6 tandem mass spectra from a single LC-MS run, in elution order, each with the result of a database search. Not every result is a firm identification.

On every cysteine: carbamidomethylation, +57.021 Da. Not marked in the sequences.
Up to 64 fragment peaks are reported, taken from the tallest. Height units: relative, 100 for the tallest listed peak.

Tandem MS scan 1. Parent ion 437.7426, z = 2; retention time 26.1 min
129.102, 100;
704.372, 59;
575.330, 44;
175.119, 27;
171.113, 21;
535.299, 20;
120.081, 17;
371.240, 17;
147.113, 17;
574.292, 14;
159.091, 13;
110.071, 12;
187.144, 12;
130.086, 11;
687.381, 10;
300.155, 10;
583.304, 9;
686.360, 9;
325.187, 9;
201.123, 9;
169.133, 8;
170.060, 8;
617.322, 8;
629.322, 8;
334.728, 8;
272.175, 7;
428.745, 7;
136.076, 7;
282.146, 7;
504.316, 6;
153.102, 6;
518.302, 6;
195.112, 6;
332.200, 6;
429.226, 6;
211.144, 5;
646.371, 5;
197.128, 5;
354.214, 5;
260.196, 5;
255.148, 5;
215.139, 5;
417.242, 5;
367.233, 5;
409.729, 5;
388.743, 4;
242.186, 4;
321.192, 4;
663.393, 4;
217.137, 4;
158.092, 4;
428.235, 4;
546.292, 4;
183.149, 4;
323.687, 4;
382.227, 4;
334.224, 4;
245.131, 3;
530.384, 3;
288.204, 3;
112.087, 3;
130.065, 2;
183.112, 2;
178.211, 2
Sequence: [Acetyl]-KEGFPVR
Conf.: highly likely
Other candidates: none in contention
Modified residues: acetylation on the N-terminus
Precursor mass error: -0.2 ppm
Annotation: 175.12: y1 +R; 371.24: y3 +PV; 575.33: y5 +GF; 704.37: y6 +E; 171.11: b1 +[Acetyl]-K; 300.16: b2 +E; 158.09: y1-NH3; 354.21: y3-NH3; 686.36: y6-H2O; 282.15: b2-H2O; 429.23: precursor-NH3(2+); 112.09: Imm-R-NH3; 120.08: Imm-F

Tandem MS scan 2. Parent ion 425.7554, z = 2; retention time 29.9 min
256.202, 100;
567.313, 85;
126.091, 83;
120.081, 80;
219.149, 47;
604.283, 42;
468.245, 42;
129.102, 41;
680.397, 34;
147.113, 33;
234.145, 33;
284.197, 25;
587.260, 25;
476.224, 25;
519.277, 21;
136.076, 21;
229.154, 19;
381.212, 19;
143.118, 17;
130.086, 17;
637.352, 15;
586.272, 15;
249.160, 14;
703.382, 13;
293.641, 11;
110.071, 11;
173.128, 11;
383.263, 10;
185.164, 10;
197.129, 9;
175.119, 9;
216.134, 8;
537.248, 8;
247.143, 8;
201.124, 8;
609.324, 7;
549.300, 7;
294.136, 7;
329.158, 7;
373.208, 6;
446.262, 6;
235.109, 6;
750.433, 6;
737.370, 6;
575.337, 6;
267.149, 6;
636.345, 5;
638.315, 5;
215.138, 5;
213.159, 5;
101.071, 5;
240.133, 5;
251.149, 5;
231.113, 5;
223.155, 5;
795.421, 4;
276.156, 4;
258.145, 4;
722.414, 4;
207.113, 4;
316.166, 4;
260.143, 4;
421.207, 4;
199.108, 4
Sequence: [Acetyl]-KLVSFSK
Conf.: more likely than not
Other candidates: K[Acetyl]LVSFSK (less likely)
Same sequence; the site is what is uncertain.
Annotation for the first candidate: 147.11: y1 +K; 234.15: y2 +S; 381.21: y3 +F; 468.25: y4 +S; 567.31: y5 +V; 680.40: y6 +L; 284.20: b2 +[Acetyl]-KL; 383.26: b3 +V; 129.10: y1-H2O; 130.09: y1-NH3; 216.13: y2-H2O; 549.30: y5-H2O; 143.12: a1; 256.20: a2; 185.16: LV-CO internal; 207.11: SF-CO internal; 213.16: LV internal; 235.11: SF internal; 421.21: VSFS internal; 120.08: Imm-F

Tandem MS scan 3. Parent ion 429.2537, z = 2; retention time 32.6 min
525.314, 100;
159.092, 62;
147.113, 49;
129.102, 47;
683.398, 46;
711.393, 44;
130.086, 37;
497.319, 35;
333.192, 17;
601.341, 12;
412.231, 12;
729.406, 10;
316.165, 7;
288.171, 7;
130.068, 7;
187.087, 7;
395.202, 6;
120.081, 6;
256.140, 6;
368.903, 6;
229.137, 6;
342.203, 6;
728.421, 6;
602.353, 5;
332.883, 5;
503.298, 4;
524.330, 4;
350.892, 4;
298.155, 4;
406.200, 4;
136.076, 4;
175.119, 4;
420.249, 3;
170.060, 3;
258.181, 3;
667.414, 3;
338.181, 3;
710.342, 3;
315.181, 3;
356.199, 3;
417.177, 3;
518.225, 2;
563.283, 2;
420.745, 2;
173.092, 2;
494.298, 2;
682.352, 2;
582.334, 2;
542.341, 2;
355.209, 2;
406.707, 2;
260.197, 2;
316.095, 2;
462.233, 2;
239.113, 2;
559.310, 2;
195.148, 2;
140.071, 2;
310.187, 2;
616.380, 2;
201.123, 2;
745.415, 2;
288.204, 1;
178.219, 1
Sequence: [Acetyl]-GRVGLWK
Conf.: more likely than not
Other candidates: none in contention
Annotation: 147.11: y1 +K; 333.19: y2 +W; 503.30: y4 +GL; 256.14: b2 +[Acetyl]-GR; 355.21: b3 +V; 412.23: b4 +G; 525.31: b5 +L; 711.39: b6 +W; 356.20: b6(2+); 129.10: y1-H2O; 130.09: y1-NH3; 315.18: y2-H2O; 316.17: y2-NH3; 239.11: b2-NH3; 338.18: b3-NH3; 395.20: b4-NH3; 497.32: a5; 683.40: a6; 420.25: precursor-H2O(2+); 159.09: Imm-W

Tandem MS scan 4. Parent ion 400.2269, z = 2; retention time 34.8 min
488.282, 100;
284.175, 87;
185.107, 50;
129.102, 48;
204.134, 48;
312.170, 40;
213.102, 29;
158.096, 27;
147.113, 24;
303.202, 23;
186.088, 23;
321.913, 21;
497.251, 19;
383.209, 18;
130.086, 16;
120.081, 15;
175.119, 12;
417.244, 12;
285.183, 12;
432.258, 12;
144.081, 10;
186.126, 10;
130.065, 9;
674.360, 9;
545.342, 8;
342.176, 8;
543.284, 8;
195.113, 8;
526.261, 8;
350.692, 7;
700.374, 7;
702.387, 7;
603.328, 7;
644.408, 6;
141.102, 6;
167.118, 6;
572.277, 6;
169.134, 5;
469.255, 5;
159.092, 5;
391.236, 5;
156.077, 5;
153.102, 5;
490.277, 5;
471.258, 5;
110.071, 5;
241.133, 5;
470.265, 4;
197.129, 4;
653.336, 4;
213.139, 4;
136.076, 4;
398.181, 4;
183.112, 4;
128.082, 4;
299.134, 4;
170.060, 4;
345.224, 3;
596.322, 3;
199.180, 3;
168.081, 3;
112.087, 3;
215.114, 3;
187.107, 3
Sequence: [Delta:H(2)C(2)]-VWANVGK
Conf.: highly likely
Other candidates: none in contention
Modified residues: an acetaldehyde adduct on the N-terminus
Precursor mass error: +0.5 ppm
Annotation: 147.11: y1 +K; 204.13: y2 +G; 303.20: y3 +V; 417.24: y4 +N; 488.28: y5 +A; 674.36: y6 +W; 312.17: b2 +[Delta:H(2)C(2)]-VW; 383.21: b3 +A; 497.25: b4 +N; 596.32: b5 +V; 653.34: b6 +G; 129.10: y1-H2O; 130.09: y1-NH3; 186.13: y2-H2O; 187.11: y2-NH3; 471.26: y5-NH3; 284.18: a2; 469.26: a4; 186.09: AN internal; 342.18: ANVG internal; 159.09: Imm-W

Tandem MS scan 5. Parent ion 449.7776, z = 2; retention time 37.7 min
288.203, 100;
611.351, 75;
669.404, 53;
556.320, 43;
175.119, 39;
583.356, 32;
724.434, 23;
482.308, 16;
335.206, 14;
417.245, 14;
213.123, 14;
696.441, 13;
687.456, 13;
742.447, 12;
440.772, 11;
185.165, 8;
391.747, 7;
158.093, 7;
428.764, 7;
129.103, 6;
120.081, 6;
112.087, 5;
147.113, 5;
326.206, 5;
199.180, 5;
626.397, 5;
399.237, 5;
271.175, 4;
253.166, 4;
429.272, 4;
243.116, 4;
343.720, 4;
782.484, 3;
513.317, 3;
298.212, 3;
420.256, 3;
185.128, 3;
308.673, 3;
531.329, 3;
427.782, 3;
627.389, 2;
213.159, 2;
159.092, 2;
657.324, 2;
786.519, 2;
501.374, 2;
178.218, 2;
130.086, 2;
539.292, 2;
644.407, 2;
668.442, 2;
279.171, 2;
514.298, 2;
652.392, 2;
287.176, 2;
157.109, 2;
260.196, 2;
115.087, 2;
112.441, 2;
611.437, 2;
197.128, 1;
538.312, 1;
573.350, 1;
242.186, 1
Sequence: [Acetyl]-GIIRELR
Conf.: about even
Other candidates: [Acetyl]-GLLRELR (about even)
The I/L forms fit the peaks equally well.
Annotation for the first candidate: 175.12: y1 +R; 288.20: y2 +L; 417.25: y3 +E; 573.35: y4 +R; 287.18: y4(2+); 343.72: y5(2+) +I; 213.12: b2 +[Acetyl]-GI; 326.21: b3 +I; 482.31: b4 +R; 611.35: b5 +E; 724.43: b6 +L; 157.11: y1-H2O; 158.09: y1-NH3; 271.18: y2-NH3; 399.24: y3-H2O; 556.32: y4-NH3; 669.40: y5-NH3; 335.21: y5-NH3(2+); 782.48: y6-NH3; 391.75: y6-NH3(2+); 185.13: a2; 298.21: a3; 583.36: a5; 696.44: a6; 440.77: precursor-H2O(2+); 112.09: Imm-R-NH3

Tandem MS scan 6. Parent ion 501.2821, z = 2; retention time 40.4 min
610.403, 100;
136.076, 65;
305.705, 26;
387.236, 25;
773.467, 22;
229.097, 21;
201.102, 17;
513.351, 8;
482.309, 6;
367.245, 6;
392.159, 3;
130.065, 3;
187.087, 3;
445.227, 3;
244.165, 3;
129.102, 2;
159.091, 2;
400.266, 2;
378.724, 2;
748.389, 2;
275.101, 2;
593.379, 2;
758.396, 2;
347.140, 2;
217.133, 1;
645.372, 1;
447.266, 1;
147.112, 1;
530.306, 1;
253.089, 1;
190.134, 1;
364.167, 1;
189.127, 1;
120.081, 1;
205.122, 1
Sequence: [Acetyl]-WYPLRPK
Conf.: highly likely
Other candidates: none in contention
Modified residues: acetylation on the N-terminus
Precursor mass error: +0.2 ppm
Annotation: 147.11: y1 +K; 244.17: y2 +P; 400.27: y3 +R; 513.35: y4 +L; 610.40: y5 +P; 305.71: y5(2+); 773.47: y6 +Y; 387.24: y6(2+); 229.10: b1 +[Acetyl]-W; 392.16: b2 +Y; 758.40: b5 +PLR; 129.10: y1-H2O; 593.38: y5-NH3; 378.72: y6-NH3(2+); 201.10: a1; 364.17: a2; 367.25: PLR internal; 530.31: YPLR internal; 136.08: Imm-Y; 159.09: Imm-W

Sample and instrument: Sample conditions: run type: standard; material: synthetic tryptic peptide pool. Recorded with HCD fragmentation (instrument: Orbitrap Fusion ETD). Sample: chemically synthesised peptides.